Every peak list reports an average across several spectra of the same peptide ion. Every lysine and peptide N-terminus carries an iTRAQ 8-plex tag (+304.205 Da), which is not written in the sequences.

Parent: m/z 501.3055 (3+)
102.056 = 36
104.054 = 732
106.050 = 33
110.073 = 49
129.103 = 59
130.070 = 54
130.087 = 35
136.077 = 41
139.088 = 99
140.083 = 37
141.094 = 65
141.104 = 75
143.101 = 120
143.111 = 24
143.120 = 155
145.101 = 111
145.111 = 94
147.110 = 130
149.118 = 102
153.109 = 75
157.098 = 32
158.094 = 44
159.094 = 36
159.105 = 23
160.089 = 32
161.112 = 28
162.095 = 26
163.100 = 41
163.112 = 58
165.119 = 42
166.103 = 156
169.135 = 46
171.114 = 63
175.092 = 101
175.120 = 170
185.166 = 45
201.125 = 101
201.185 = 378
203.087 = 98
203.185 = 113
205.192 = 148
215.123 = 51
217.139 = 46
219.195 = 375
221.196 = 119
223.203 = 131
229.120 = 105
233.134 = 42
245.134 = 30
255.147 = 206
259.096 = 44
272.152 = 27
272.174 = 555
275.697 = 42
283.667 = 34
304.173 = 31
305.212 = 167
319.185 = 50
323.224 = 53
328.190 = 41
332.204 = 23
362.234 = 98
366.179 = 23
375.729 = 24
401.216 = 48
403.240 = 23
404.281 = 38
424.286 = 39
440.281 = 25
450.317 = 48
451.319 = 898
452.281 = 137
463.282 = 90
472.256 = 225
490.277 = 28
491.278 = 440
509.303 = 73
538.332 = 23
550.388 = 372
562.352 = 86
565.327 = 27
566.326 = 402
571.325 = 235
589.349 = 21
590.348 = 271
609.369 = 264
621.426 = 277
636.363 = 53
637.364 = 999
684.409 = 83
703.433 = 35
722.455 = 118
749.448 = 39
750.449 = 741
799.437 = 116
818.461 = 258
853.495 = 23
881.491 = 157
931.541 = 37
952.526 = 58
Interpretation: FGGALMAVK, high, 99%
Modified residues: only the fixed ones; Chemical formula: C55[13C]14H116N16[15N]2O16S; Theoretical neutral mass: 1500.8948 Da; Protein: USG-1 protein (usg, P08390); Residues: 318-326; Organism: Escherichia coli
Fragment ions: 104.054 (immonium M) | 143.120 (internal AV-CO) | 171.114 (internal AV) | 175.092 (internal MA-CO) | 203.087 (internal MA) | 217.139 (internal LM-CO) | 245.134 (internal LM) | 275.697 (y2^2+) | 305.212 (cleaved tag) | 424.286 (a1) | 451.319 (y1) | 452.281 (b1) | 509.303 (b2) | 538.332 (a3) | 550.388 (y2) | 566.326 (b3) | 609.369 (a4) | 621.426 (y3) | 637.364 (b4) | 722.455 (a5) | 750.449 (b5) | 853.495 (a6) | 881.491 (b6) | 952.526 (b7)

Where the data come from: Sampled organism(s): Escherichia coli. The method of fragmentation was HCD.